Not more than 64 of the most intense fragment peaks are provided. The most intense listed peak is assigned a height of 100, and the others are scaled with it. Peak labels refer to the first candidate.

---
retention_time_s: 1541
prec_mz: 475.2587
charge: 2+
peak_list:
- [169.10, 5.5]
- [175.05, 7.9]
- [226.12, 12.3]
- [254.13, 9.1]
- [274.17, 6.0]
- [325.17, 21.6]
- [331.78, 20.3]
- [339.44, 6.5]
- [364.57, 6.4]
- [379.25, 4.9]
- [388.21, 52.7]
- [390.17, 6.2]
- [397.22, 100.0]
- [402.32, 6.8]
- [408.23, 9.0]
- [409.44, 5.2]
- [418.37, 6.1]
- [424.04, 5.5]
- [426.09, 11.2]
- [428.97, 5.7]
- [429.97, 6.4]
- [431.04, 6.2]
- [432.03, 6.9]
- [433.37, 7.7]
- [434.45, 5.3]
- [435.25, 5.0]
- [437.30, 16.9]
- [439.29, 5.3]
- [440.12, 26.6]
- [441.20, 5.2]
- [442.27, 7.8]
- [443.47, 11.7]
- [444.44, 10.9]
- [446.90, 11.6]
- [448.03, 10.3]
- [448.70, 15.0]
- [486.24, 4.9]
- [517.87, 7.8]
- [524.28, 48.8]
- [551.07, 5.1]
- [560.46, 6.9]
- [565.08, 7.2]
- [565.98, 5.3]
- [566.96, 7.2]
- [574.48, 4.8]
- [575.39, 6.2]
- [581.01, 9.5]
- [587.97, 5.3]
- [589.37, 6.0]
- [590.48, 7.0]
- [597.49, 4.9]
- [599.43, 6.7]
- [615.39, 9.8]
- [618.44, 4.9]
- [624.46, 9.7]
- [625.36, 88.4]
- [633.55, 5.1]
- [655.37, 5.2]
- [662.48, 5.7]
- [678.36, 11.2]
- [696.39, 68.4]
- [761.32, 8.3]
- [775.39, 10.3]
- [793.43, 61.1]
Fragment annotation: y1 (175.05); y2 (274.17); y3 (437.30); y4 (524.28); y5 (625.36); y6 (696.39); y7 (793.43); y7++ (397.22); b2 (254.13); b3 (325.17); b4 (426.09); b7 (775.39); y6-H2O (678.36); b4-H2O (408.23); a2 (226.12); b7++ or y7-H2O++ (388.21)
Suggested sequence: [Formyl]-KPATSYVR
Confidence in the match: about even
Runners-up: K[Formyl]PATSYVR (less likely)
Observed mass: 948.503 Da

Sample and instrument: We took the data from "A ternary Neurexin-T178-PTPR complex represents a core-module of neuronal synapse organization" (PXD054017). Species in the dataset: Mus musculus and Rattus norvegicus. Conditions of this sample: material: brain membrane fraction; treatment: affinity purification with anti-GBRG2; method: Orbitrap Elite, CID top10. Digestion of the proteins employed trypsin. Low-resolution MS/MS; allow 0.5 m/z on fragment masses.